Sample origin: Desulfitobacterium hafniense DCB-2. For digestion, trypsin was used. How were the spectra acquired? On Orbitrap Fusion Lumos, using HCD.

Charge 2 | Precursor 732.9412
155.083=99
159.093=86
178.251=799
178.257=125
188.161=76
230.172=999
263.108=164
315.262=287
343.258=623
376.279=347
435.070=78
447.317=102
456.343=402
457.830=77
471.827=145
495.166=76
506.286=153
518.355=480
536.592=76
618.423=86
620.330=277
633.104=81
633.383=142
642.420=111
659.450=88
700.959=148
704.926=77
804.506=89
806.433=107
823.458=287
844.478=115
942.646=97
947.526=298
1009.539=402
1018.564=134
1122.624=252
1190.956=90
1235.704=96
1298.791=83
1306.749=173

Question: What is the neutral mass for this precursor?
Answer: A neutral mass of 1463.868 Da follows from (m/z − 1.00728) × 2.

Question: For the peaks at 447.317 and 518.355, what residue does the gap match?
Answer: Gap of 71.038 observed, consistent with residue mass 71.037 for alanine (A).

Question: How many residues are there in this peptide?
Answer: 8 residues.

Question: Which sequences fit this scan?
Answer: (tmt)-LIWW(kyn)DAAK(tmt)
Est. probability: 0.90

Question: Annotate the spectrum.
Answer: 159.093 [imm(W)] | 230.172 [cleaved tag] | 315.262 [a1] | 343.258 [b1] | 376.279 [y1] | 447.317 [y2] | 456.343 [b2] | 518.355 [y3] | 633.383 [y4] | 642.420 [b3] | 806.433 [y5-NH3] | 823.458 [y5] | 947.526 [b5] | 1009.539 [y6] | 1018.564 [b6] | 1122.624 [y7]

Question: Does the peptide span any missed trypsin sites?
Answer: No, none.

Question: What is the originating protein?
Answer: Formate dehydrogenase, alpha subunit (Dhaf_4271, B8FUK6), residues 767 to 774.

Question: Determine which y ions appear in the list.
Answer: y1, y2, y3, y4, y5, y6 and y7.